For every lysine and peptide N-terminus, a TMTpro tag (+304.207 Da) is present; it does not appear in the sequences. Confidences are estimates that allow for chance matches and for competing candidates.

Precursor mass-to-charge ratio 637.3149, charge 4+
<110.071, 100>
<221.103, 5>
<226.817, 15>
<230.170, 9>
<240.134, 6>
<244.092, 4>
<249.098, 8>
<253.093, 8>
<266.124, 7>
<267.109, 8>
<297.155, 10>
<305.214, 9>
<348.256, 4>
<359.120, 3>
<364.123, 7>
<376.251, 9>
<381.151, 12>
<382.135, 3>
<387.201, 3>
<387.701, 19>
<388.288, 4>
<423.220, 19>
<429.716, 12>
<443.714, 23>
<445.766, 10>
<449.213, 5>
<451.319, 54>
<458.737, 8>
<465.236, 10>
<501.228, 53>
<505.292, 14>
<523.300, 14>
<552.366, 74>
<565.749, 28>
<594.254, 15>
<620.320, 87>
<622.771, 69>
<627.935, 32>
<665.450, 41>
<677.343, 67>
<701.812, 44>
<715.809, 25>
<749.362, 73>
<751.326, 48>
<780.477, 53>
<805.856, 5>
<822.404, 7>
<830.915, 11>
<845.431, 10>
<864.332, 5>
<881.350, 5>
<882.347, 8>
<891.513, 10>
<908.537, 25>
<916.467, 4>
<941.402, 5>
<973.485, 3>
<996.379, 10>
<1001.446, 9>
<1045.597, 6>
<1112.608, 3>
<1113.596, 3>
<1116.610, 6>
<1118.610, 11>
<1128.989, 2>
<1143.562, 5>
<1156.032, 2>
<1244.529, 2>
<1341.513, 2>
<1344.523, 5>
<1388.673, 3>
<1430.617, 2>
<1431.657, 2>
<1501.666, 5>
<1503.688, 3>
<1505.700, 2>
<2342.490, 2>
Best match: AEDEHDEGGWAHQDLTK
Est. probability: 99%
PTMs: only the fixed ones
Chemical formula: C97[13C]14H166N26[15N]4O38
Bond coverage: 16 of 16
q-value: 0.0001
Protein: Putative phosphate regulon protein (Bd2761, Q6MJL4)
Protein positions: 198-214
Organism: Bdellovibrio bacteriovorus
Precursor neutral mass: 2545.230 Da
Order not shown by the fragments: none
Peak annotations: {"110.071": "imm. H", "244.092": "QD internal", "249.098": "EH-H2O internal", "253.093": "HD internal", "266.124": "HQ internal", "267.109": "EH internal", "305.214": "cleaved tag", "348.256": "a1", "359.120": "DEGG internal", "364.123": "DEH-H2O internal", "376.251": "b1", "381.151": "HQD internal", "382.135": "DEH internal", "443.714": "b5^2+", "445.766": "y5-H2O^2+", "451.319": "y1", "501.228": "b6^2+", "505.292": "b2", "523.300": "y6^2+", "552.366": "y2", "565.749": "b7^2+", "594.254": "b8^2+", "620.320": "b3", "622.771": "b9^2+", "627.935": "b14^3+", "665.450": "y3", "715.809": "b10^2+", "749.362": "b4", "751.326": "b11^2+", "780.477": "y4", "822.404": "y12-NH3^2+", "830.915": "y12^2+", "891.513": "y5-NH3", "908.537": "y5", "941.402": "b14^2+", "1001.446": "b6", "1045.597": "y6", "1244.529": "b9", "1430.617": "b10"}

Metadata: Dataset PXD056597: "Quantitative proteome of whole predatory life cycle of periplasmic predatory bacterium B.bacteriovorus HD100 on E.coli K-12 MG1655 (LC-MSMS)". Source organism: Bdellovibrio bacteriovorus HD100. Sample details: strain: HD100 and K-12 MG1655; material: cell pellet; genotype: wild type; medium: Ca/HEPES buffer. Digested with trypsin. MS used: Orbitrap Fusion Lumos.